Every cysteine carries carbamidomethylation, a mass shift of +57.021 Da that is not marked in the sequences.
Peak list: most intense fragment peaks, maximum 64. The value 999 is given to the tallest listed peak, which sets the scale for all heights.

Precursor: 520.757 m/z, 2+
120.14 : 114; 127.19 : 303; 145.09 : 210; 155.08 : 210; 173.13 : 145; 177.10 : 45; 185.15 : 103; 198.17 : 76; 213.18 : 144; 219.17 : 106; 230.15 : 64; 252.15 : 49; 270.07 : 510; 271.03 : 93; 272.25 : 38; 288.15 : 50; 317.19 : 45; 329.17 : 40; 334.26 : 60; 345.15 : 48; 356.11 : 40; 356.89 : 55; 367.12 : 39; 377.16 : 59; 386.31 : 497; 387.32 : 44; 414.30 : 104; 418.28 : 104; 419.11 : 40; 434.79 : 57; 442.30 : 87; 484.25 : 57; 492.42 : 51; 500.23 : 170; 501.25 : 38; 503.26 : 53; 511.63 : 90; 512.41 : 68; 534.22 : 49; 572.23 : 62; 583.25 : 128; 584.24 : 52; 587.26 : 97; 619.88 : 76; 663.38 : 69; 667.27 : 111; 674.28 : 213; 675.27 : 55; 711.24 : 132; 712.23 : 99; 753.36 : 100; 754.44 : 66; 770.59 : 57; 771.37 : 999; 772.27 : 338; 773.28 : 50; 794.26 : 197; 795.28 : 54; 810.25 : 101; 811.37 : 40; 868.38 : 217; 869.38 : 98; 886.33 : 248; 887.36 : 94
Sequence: GPDPSSPAFR[Label:13C(6)15N(4)], probability 0.99
Modified residues: a heavy SILAC label on R10
Molecular formula: C39[13C]6H67N9[15N]4O15
Cleavages seen: 6 of 9
Stretches of unproven order: G1-P2, P7-F9
Peak labels: {"120.14": "F immonium", "127.19": "a2", "155.08": "b2", "185.15": "y1", "252.15": "b3-H2O", "270.07": "b3", "367.12": "b4", "386.31": "y7++", "500.23": "y4", "501.25": "y4 iso1", "511.63": "precursor-H2O++", "587.26": "y5", "674.28": "y6", "675.27": "y6 iso1", "753.36": "y7-H2O", "771.37": "y7", "772.27": "y7 iso1", "868.38": "y8-H2O", "886.33": "y8", "887.36": "y8 iso1"}

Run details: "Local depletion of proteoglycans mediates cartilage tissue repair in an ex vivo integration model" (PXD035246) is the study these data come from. This one is from Sus scrofa domesticus. Recorded for this sample: material: articular cartilage explant; medium: SILAC DMEM with 10% dialyzed FBS, heavy arginine and lysine. The protease used was trypsin. Instrument: Orbitrap Fusion Lumos; fragmentation: HCD. Low-resolution MS/MS; allow 0.5 m/z on fragment masses.